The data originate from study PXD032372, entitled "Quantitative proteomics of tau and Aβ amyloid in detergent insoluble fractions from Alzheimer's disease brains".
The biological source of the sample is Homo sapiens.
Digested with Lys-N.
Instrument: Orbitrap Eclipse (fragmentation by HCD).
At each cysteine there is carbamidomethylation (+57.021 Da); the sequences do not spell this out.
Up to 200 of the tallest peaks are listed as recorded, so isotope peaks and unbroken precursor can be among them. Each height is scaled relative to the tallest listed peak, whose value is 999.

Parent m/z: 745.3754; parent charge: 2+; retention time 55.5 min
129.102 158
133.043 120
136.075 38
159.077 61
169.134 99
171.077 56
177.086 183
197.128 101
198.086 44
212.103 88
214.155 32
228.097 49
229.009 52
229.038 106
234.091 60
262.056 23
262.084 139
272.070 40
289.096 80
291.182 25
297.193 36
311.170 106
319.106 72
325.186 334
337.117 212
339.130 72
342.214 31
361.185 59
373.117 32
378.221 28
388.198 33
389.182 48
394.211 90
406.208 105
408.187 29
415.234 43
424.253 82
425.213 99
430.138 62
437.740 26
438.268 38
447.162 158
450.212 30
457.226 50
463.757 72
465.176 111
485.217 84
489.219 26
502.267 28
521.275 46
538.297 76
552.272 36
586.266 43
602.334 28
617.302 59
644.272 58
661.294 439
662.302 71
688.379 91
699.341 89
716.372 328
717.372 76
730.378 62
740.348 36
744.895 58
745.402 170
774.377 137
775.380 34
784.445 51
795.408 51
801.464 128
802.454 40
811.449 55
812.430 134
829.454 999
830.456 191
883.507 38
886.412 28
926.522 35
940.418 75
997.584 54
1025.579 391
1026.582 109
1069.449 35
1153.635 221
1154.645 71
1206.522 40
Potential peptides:
1) KYNPNVLPVQCTG [0.99]
Modifications: only the fixed ones | Protein match: Sodium/potassium-transporting ATPase subunit beta-1 (ATP1B1, P05026) | Neutral mass: 1488.736 Da
Ions assigned: 133.043 imm(C(cam)), 136.075 imm(Y), 159.077 y2-H2O, 169.134 internal PV-CO, 177.086 y2, 197.128 internal PV, 212.103 internal NP, 234.091 internal CT-CO, 262.084 internal CT, 289.096 internal QC, 311.170 internal PNV, 319.106 y3-H2O, 325.186 internal PVQ, 337.117 y3, 388.198 b3-H2O, 389.182 b3-NH3, 406.208 b3, 415.234 b7 2+, 424.253 internal PNVL, 425.213 internal NPNV, 438.268 internal LPVQ, 447.162 y4-H2O, 463.757 b8 2+, 465.176 y4, 485.217 internal PVQC, 586.266 internal PVQCT, 617.302 b5, 644.272 y6-NH3, 661.294 y6, 662.302 y6 isotope, 688.379 a6, 699.341 b6-NH3, 716.372 b6, 717.372 b6 isotope, 774.377 y7, 775.380 y7 isotope, 801.464 a7, 811.449 b7-H2O, 812.430 b7-NH3, 829.454 b7, 830.456 b7 isotope, 997.584 a9, 1025.579 b9, 1026.582 b9 isotope, 1153.635 b10, 1154.645 b10 isotope